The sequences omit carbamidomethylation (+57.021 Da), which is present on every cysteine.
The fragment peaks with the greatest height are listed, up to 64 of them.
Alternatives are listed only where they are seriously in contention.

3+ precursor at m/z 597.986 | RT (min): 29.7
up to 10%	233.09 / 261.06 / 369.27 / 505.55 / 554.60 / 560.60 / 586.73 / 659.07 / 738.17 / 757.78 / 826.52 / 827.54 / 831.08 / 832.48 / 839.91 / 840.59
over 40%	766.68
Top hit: LFGGTNNQKPFEVVGGK
Conf.: highly likely
Elemental formula: C81H126N22O24
Theoretical neutral mass: 1790.9315 Da
Share of listed intensity explained: 77%
Cleavages seen: 2 of 16
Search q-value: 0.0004
Measured neutral mass: 1790.936 Da
Fragment ions:
| m/z | ion |
|---|---|
| 766.68 | y(15) 2+ or b(14) 2+ |
| 839.91 | y(16) 2+ |
| 738.17 | y(14) 2+ |
| 560.60 | y(16) 3+ |
| 233.09 | a(2) |

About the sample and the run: The study's record names Acetobacterium wieringae and Anaerotignum neopropionicum DSM 3847. Sample details: strain: Acetobacterium wieringae strain JM + Anaerotignum neopropionicum DSM 3847; material: cell pellet; treatment: carbon monoxide with 20 mM acetate; medium: basal medium with 1 mM formate, 0.1 g/L yeast extract, 20 mM acetate, CO/N2/CO2 (50:30:20) headspace; time: day 15; extract: SDS lysate, in-gel trypsin digest; fraction: gel slice 3. Proteolytic enzyme: trypsin. The instrument in this experiment was LTQ Orbitrap; ions were fragmented by CID. The fragment scans are low resolution (about ±0.5 m/z).